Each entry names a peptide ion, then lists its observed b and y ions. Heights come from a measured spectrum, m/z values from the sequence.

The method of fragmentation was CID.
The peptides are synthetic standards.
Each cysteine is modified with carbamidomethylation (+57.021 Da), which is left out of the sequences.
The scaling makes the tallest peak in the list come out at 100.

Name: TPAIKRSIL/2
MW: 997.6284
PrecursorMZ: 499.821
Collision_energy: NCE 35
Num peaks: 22
199.108 11 b2
244.663 1 y4 2+
245.186 1 y2
270.145 21 b3
308.711 3 y5 2+
332.218 1 y3
334.216 1 b6 2+
365.253 12 y6 2+
377.732 5 b7 2+
383.229 25 b4
400.771 100 y7 2+
434.274 73 b8 2+
449.298 97 y8 2+
488.319 16 y4
511.324 1 b5
616.414 54 y5
667.425 3 b6
729.498 54 y6
754.457 1 b7
800.535 31 y7
867.541 2 b8
897.588 2 y8

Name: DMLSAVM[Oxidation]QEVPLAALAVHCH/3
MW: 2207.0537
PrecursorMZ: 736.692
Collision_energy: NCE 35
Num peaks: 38
227.087 1 y3 2+
247.075 6 b2
312.140 2 y5 2+
316.107 3 y2
360.159 6 b3
404.200 1 y7 2+
447.191 7 b4
453.166 4 y3
496.261 5 y9 2+
518.228 6 b5
544.787 7 y10 2+
552.235 6 y4
594.321 9 y11 2+
617.296 20 b6
623.272 10 y5
658.843 13 y12 2+
722.872 32 y13 2+
764.332 7 b7
796.390 51 y14 2+
807.393 5 y7
845.924 54 y15 2+
878.430 7 y8
881.442 43 y16 2+
892.390 6 b8
924.958 100 y17 2+
946.984 5 b18 2+
981.500 18 y18 2+
991.514 5 y9
1021.433 1 b9
1026.999 6 b19 2+
1088.567 6 y10
1120.501 3 b10
1187.635 2 y11
1217.554 2 b11
1316.678 5 y12
1330.638 1 b12
1444.737 1 y13
1892.961 1 b18

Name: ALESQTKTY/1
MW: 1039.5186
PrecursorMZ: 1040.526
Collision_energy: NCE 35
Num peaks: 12
314.171 1 b3
401.203 3 b4
411.224 7 y3
512.271 12 y4
529.262 9 b5
630.309 31 b6
640.330 2 y5
727.362 21 y6
758.404 22 b7
856.405 7 y7
859.452 100 b8
969.489 2 y8

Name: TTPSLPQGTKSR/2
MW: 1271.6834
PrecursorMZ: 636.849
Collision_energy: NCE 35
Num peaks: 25
203.103 1 b2
262.151 1 y2
300.155 1 b3
387.187 1 b4
387.217 1 y7 2+
390.246 1 y3
443.759 2 y8 2+
487.275 1 y9 2+
491.294 1 y4
500.271 2 b5
506.277 1 b10 2+
535.801 100 y10 2+
548.315 1 y5
586.325 2 y11 2+
597.324 1 b6
676.374 1 y6
725.383 1 b7
773.426 28 y7
782.404 1 b8
883.452 1 b9
886.510 1 y8
973.543 1 y9
1011.547 1 b10
1070.595 8 y10
1098.579 1 b11

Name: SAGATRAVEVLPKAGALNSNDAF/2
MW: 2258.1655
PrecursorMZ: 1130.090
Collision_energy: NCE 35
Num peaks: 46
388.183 1 b5
466.193 1 y4
544.284 3 b6
553.225 1 y5
554.275 1 y11 2+
615.321 2 b7
640.870 1 b13 2+
659.344 1 y13 2+
667.268 2 y6
676.388 1 b14 2+
714.389 7 b8
740.418 1 b16 2+
780.352 2 y7
843.432 22 b9
851.389 1 y8
853.981 5 b18 2+
897.497 3 b19 2+
908.411 4 y9
936.502 2 y18 2+
942.500 31 b10
954.518 5 b20 2+
979.448 5 y10
987.026 1 y19 2+
1012.032 71 b21 2+
1022.545 3 y20 2+
1047.551 8 b22 2+
1051.055 2 y21 2+
1055.584 100 b11
1086.574 1 y22 2+
1107.543 4 y11
1152.637 5 b12
1204.596 55 y12
1280.732 17 b13
1317.680 13 y13
1351.769 13 b14
1408.791 4 b15
1416.748 6 y14
1479.828 4 b16
1545.791 4 y15
1592.912 6 b17
1644.859 1 y16
1706.955 1 b18
1715.896 1 y17
1871.997 1 y18
1908.030 1 b20
1973.045 1 y19